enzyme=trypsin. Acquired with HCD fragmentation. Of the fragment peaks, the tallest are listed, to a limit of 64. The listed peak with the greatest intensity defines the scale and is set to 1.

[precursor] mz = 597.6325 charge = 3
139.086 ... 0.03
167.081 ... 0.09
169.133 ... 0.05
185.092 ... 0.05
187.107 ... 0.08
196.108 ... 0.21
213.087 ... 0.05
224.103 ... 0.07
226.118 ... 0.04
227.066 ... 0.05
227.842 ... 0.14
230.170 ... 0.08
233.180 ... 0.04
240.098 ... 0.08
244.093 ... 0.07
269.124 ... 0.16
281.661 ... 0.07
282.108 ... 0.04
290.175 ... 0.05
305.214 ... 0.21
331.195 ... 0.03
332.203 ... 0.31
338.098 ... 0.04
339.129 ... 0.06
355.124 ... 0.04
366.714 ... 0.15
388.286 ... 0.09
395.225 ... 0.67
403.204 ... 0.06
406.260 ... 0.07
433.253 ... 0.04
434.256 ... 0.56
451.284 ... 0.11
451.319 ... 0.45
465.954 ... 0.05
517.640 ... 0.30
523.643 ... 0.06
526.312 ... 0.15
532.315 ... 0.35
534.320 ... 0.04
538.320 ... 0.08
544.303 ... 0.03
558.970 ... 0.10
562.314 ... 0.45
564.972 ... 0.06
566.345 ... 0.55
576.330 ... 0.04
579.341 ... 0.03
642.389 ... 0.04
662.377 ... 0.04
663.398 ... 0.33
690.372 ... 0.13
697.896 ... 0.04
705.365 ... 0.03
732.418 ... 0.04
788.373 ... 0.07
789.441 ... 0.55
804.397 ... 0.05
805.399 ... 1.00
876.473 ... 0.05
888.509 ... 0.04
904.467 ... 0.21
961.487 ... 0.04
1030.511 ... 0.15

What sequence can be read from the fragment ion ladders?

Precursor (3+) at m/z 597.6325: neutral mass 1789.876 Da.

Here is the y series, read from the C-terminus and starting from water plus a proton (19.018):
y1 451.319: +432.301 = K(+304.21)
y2 566.345: +115.026 = D
y3 663.398: +97.053 = P
Going from the last y ion to the whole peptide (MH+): 1127.48 = a gap of unknown composition

b ladder as read from the N-terminus, with a proton (1.007) as the base:
b1 434.256: +433.249 = E with the terminal +304.21
b2 562.314: +128.058 = Q
b3 690.372: +128.058 = Q
b4 805.399: +115.027 = D
b5 904.467: +99.068 = V
b6 961.487: +57.020 = G

Across the two ladders, b 961.487 to the complement of y 663.398: 167.01 = S(+79.97)

Peptide: (tmtpro)-EQQDVGS(ph)PDK(tmtpro) | calculated mass: 1789.874 Da.

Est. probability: 99%
Annotation: 185.092 = internal PD-CO | 213.087 = internal PD | 244.093 = internal QD | 305.214 = whole tag | 332.203 = y3²⁺ | 366.714 = y4-H3PO4²⁺ | 395.225 = y5-H3PO4²⁺ | 406.260 = a1 | 434.256 = b1 | 451.319 = y1 | 534.320 = a2 | 544.303 = b2-H2O | 562.314 = b2 | 564.972 = p-H3PO4³⁺ | 566.345 = y2 | 662.377 = a3 | 663.398 = y3 | 690.372 = b3 | 732.418 = y4-H3PO4 | 788.373 = b4-NH3 | 789.441 = y5-H3PO4 | 805.399 = b4 | 876.473 = a5 | 888.509 = y6-H3PO4 | 904.467 = b5 | 961.487 = b6 | 1030.511 = b7-H3PO4